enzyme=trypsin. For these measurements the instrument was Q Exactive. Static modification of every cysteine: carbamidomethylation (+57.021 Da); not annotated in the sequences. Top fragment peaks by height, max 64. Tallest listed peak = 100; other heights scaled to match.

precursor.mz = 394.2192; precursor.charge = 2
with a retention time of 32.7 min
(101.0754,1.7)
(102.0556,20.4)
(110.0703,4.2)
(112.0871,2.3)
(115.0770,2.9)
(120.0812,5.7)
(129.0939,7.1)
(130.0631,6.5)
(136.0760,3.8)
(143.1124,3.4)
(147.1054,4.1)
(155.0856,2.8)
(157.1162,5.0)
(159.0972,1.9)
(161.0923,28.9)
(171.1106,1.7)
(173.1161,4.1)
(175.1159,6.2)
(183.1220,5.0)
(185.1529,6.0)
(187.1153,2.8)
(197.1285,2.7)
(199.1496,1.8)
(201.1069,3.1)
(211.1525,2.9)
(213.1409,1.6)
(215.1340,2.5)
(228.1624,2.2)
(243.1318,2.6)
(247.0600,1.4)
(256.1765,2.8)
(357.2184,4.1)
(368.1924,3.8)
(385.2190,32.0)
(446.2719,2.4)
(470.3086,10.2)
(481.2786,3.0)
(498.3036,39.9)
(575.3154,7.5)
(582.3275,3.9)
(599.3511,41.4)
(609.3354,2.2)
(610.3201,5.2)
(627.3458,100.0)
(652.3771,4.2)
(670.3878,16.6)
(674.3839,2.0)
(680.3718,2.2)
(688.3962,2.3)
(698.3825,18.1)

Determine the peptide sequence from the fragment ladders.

The precursor ion at m/z 394.2192 carries charge 2+, so its neutral mass is 786.424 Da.

b ladder as read from the N-terminus, with a proton (1.007) as the base:
b2 256.1765: +255.1692 = a mass that would fit R + V
b3 385.2190: +129.0425 = E
b4 498.3036: +113.0846 = L/I
b5 627.3458: +129.0422 = E
b6 698.3825: +71.0367 = A
From the final b ion to the whole peptide (MH+ minus water): 71.04 = A

These steps get as far as [255.1692]ELEAA, leaving the gaps open. Read L as L or I.

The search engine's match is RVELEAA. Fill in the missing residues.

255.1692 = RV (calculated 255.170)
Total: 786.424 Da calculated, 786.424 Da from the precursor.

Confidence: 95%
Peaks accounted for:
- 161.0923: y2 +AA
- 256.1765: b2 +RV
- 385.2190: b3 +E
- 498.3036: b4 +L
- 627.3458: b5 +E
- 698.3825: b6 +A
- 368.1924: b3-NH3
- 481.2786: b4-NH3
- 609.3354: b5-H2O
- 610.3201: b5-NH3
- 680.3718: b6-H2O
- 470.3086: a4
- 599.3511: a5
- 670.3878: a6
- 243.1318: internal-EL
- 102.0556: Imm-E
- 112.0871: Imm-R-NH3